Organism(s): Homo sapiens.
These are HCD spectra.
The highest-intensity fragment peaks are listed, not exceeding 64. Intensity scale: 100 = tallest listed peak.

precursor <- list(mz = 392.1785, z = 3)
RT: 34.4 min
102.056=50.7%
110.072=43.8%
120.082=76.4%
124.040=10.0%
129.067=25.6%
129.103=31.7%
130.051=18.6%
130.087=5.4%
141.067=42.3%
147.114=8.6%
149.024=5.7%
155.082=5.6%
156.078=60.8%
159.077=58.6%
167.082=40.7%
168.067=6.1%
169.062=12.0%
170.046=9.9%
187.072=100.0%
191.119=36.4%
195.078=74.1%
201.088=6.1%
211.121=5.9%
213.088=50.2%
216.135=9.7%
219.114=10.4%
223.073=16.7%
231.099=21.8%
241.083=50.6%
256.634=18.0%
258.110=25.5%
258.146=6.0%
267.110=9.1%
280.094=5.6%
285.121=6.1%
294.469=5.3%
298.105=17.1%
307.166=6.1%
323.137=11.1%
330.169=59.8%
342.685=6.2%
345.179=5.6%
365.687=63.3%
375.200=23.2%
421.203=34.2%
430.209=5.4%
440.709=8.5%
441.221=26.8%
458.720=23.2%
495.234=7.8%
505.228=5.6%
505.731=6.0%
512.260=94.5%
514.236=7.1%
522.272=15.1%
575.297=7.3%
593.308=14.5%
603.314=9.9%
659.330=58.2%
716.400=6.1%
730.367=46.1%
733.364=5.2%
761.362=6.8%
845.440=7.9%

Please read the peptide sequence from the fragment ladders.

Converting the precursor at m/z 392.1785 (3+) to neutral mass gives 1173.514 Da.

y ions: C-terminus first, starting mass water plus a proton (19.018):
y1 156.078: +137.060 = H
y2 285.121: +129.043 = E
y3 441.221: +156.100 = R
y4 512.260: +71.039 = A
y5 659.330: +147.070 = F
y6 730.367: +71.037 = A
Going from the last y ion to the whole peptide (MH+): 444.15 = a stretch of undetermined residues

So far the sequence reads (444.15 Da)AFAREH, with masses in place of the unread parts.

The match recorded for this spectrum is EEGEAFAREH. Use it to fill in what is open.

EEGE weighs 444.149, for the gap of 444.15.
Peptide mass: 1173.505 Da (calculated).

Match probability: 99%
Assignments: a1 = 102.056, imm(H) = 110.072, imm(F) = 120.082, y1 = 156.078, int(EG-CO) = 159.077, int(EG-H2O) = 169.062, int(EG) = 187.072, int(AF-CO) = 191.119, int(EA) = 201.088, int(AF) = 219.114, a2 = 231.099, b2-H2O = 241.083, y4²⁺ = 256.634, int(GEA) = 258.110, y2-H2O = 267.110, y2 = 285.121, b3-H2O = 298.105, y5²⁺ = 330.169, y6²⁺ = 365.687, y7-H2O²⁺ = 421.203, y7²⁺ = 430.209, y3 = 441.221, y8²⁺ = 458.720, y4-NH3 = 495.234, y4 = 512.260, y9-H2O²⁺ = 514.236, y5 = 659.330, y6 = 730.367